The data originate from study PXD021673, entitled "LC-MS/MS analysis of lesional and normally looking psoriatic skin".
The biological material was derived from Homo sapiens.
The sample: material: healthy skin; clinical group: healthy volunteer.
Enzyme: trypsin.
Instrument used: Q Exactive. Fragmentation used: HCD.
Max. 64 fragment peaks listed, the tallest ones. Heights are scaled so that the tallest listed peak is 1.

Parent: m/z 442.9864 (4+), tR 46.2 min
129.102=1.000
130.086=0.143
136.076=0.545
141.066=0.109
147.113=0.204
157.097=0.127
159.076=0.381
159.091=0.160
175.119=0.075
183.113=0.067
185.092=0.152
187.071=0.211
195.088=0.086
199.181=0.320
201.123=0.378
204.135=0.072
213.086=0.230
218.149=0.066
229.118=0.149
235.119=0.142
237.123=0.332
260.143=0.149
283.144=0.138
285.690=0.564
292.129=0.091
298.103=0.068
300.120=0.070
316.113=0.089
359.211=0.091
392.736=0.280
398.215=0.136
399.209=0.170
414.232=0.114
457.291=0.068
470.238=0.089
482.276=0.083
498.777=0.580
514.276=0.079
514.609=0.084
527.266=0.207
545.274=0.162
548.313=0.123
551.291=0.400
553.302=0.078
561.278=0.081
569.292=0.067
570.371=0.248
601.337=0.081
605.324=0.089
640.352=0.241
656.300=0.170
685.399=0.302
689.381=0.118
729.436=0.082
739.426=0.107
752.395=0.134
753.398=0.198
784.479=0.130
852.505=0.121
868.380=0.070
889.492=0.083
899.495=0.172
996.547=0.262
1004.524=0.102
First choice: VEGEMKVPDVDIRGPK
Chance of being right: 99%
Mods: none
Error: -1.4 ppm
Cleavages seen: 9 of 15
Protein match: Neuroblast differentiation-associated protein AHNAK (AHNAK, Q09666)
Position in protein: 2209-2224
Neutral mass: 1767.916 Da
Stretches of unproven order: V1-E2, G3-K6, R13-P15
Peak identities:
129.102=1.000 [y_1-H2O]
130.086=0.143 [y_1-NH3]
136.076=0.545 [none]
141.066=0.109 [none]
147.113=0.204 [y_1]
157.097=0.127 [none]
159.076=0.381 [none]
159.091=0.160 [none]
175.119=0.075 [none]
183.113=0.067 [none]
185.092=0.152 [none]
187.071=0.211 [none]
195.088=0.086 [none]
199.181=0.320 [none]
201.123=0.378 [a_2]
204.135=0.072 [none]
213.086=0.230 [none]
218.149=0.066 [none]
229.118=0.149 [b_2]
235.119=0.142 [none]
237.123=0.332 [none]
260.143=0.149 [none]
283.144=0.138 [none]
285.690=0.564 [y_5++]
292.129=0.091 [none]
298.103=0.068 [EGE-H2O internal]
300.120=0.070 [none]
316.113=0.089 [EGE internal]
359.211=0.091 [MKV internal]
392.736=0.280 [y_7++]
398.215=0.136 [none]
399.209=0.170 [none]
414.232=0.114 [none]
457.291=0.068 [y_4]
470.238=0.089 [none]
482.276=0.083 [none]
498.777=0.580 [y_9++]
514.276=0.079 [y_14+++]
514.609=0.084 [y_14+++ isotope]
527.266=0.207 [none]
545.274=0.162 [none]
548.313=0.123 [y_10++]
551.291=0.400 [none]
553.302=0.078 [none]
561.278=0.081 [none]
569.292=0.067 [none]
570.371=0.248 [y_5]
601.337=0.081 [none]
605.324=0.089 [none]
640.352=0.241 [none]
656.300=0.170 [none]
685.399=0.302 [y_6]
689.381=0.118 [none]
729.436=0.082 [none]
739.426=0.107 [none]
752.395=0.134 [none]
753.398=0.198 [none]
784.479=0.130 [none]
852.505=0.121 [none]
868.380=0.070 [none]
889.492=0.083 [none]
899.495=0.172 [y_8]
996.547=0.262 [y_9]
1004.524=0.102 [none]
Probable co-eluting peptide: SPYQLVLQHSR (3+), giving 175.119 = y_1, 185.092 = b_2, 399.209 = y_3, 527.266 = y_4, 640.352 = y_5, 739.426 = y_6, 852.505 = y_7